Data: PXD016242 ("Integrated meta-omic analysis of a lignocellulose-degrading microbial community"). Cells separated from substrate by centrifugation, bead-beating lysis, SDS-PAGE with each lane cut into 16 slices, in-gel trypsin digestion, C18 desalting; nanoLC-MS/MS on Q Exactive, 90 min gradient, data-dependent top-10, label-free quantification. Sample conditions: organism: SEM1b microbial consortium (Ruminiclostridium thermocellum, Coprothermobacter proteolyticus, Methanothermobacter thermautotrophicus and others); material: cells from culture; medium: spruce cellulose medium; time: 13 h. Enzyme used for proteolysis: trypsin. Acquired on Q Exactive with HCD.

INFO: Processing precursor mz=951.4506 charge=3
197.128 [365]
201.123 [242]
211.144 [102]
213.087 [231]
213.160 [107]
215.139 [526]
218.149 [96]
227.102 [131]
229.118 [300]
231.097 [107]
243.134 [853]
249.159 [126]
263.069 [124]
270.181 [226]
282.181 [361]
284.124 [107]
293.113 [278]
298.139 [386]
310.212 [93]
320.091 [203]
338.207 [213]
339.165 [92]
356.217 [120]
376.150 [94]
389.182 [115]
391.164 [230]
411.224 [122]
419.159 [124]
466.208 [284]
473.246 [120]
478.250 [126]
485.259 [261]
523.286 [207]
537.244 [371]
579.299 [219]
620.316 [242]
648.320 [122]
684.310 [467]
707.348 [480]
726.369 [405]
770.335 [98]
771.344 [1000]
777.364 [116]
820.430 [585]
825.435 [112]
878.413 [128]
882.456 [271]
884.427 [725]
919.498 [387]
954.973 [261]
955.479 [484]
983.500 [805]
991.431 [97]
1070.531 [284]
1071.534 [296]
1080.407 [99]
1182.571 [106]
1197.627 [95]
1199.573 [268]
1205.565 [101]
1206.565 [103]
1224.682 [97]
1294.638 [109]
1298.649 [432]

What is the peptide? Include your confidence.
ELIEYETYELDGAETLVISFASM[+15.9949]GR
Match confidence: highly likely, 90%

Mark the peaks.
466.208 y4
537.244 y5
684.310 y6
771.344 y7
884.427 y8
983.500 y9
1197.627 y11
243.134 b2
356.217 b3
485.259 b4
648.320 b5
777.364 b6
878.413 b7
473.246 y5-64
620.316 y6-64
707.348 y7-64
820.430 y8-64
919.498 y9-64
338.207 b3-18
215.139 a2

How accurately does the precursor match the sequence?
m/z calculated: 951.4564. Resulting error: -6.1 ppm.

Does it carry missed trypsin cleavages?
None were missed.

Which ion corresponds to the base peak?
The peak at m/z 771.344 is assigned to y7, which represents the last 7 residues (SFASMGR), charge 1+.